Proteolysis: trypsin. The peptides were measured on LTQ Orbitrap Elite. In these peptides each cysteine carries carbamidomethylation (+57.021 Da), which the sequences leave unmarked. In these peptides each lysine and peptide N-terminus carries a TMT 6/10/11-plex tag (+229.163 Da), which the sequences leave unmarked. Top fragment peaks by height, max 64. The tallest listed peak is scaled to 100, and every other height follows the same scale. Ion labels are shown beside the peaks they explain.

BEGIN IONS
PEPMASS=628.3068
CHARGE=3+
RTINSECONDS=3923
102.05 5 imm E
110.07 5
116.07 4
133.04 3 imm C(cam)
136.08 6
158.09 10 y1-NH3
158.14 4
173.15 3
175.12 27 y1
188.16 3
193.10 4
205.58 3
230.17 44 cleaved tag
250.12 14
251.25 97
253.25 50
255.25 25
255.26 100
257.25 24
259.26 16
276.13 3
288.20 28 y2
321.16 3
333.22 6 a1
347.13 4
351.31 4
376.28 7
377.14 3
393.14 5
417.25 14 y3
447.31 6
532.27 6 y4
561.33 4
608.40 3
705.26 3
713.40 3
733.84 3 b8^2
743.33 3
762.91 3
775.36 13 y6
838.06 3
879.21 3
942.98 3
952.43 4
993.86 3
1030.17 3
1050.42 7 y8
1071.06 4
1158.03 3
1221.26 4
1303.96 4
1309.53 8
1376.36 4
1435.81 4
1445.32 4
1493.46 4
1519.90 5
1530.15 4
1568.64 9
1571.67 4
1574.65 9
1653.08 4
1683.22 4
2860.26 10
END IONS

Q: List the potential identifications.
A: MKDCDNEDELR
Reliability: secure, 99%

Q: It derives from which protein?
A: Sulfhydryl light chain (MGAL_10B062531, A0A8B6FVU8), residues 416 to 426.

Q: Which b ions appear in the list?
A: b8.

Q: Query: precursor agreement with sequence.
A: Computed m/z 628.3062, giving +1.0 ppm error.